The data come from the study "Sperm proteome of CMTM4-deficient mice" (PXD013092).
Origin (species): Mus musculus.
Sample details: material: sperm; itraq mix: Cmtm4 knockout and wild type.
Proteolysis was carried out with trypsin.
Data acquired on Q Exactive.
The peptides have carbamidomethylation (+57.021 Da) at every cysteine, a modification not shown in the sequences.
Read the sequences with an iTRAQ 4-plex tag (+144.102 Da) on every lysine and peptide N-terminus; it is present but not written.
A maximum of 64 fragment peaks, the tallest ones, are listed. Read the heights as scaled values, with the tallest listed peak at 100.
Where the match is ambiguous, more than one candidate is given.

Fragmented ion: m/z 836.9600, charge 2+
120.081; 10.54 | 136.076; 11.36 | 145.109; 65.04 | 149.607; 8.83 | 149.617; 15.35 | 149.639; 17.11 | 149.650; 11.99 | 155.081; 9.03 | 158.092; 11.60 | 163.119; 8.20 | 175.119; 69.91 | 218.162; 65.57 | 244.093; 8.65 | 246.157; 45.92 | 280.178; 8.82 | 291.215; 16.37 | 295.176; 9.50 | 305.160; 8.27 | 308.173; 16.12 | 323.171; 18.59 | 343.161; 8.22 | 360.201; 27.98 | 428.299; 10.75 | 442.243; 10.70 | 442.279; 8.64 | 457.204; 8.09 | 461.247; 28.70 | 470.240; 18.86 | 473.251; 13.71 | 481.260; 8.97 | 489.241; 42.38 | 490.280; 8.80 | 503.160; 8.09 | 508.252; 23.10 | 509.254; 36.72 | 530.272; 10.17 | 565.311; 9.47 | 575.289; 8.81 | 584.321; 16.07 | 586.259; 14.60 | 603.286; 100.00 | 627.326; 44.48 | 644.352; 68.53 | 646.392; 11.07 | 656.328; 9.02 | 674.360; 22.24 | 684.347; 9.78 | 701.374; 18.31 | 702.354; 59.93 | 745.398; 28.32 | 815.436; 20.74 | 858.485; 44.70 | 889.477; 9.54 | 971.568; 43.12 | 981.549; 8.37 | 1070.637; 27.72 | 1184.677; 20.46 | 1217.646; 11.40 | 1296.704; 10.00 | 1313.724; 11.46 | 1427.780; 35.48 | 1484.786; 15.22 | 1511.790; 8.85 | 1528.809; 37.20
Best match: TNENVILTPGPAFR (0.99)
Mods: only the fixed ones | Chemical formula: C72[13C]3H121N20[15N]O22 | Species: Mus musculus | Peptide ends: one end was not made by the enzyme | Order not shown by the fragments: P9-G10, P11-F13
Fragment assignments:
120.081; 10.54 immonium F | 136.076; 11.36 unknown | 145.109; 65.04 cleaved tag | 149.607; 8.83 unknown | 149.617; 15.35 unknown | 149.639; 17.11 unknown | 149.650; 11.99 unknown | 155.081; 9.03 int(PG) | 158.092; 11.60 y1-NH3 | 163.119; 8.20 unknown | 175.119; 69.91 y1 | 218.162; 65.57 a1 | 244.093; 8.65 int(NE) | 246.157; 45.92 b1 | 280.178; 8.82 unknown | 291.215; 16.37 unknown | 295.176; 9.50 unknown | 305.160; 8.27 y2-NH3 | 308.173; 16.12 unknown | 323.171; 18.59 int(PGPA) | 343.161; 8.22 int(ENV) | 360.201; 27.98 b2 | 428.299; 10.75 unknown | 442.243; 10.70 unknown | 442.279; 8.64 unknown | 457.204; 8.09 int(NENV) | 461.247; 28.70 a3 | 470.240; 18.86 int(PGPAF) | 473.251; 13.71 y4-NH3 | 481.260; 8.97 unknown | 489.241; 42.38 b3 | 490.280; 8.80 y4 | 503.160; 8.09 unknown | 508.252; 23.10 unknown | 509.254; 36.72 unknown | 530.272; 10.17 y5-NH3 | 565.311; 9.47 unknown | 575.289; 8.81 a4 | 584.321; 16.07 unknown | 586.259; 14.60 b4-NH3 | 603.286; 100.00 b4 | 627.326; 44.48 y6-NH3 | 644.352; 68.53 y6 | 646.392; 11.07 unknown | 656.328; 9.02 unknown | 674.360; 22.24 a5 | 684.347; 9.78 b5-H2O | 701.374; 18.31 unknown | 702.354; 59.93 b5 | 745.398; 28.32 y7 | 815.436; 20.74 b6 | 858.485; 44.70 y8 | 889.477; 9.54 unknown | 971.568; 43.12 y9 | 981.549; 8.37 unknown | 1070.637; 27.72 y10 | 1184.677; 20.46 y11 | 1217.646; 11.40 unknown | 1296.704; 10.00 y12-NH3 | 1313.724; 11.46 y12 | 1427.780; 35.48 unknown | 1484.786; 15.22 unknown | 1511.790; 8.85 unknown | 1528.809; 37.20 unknown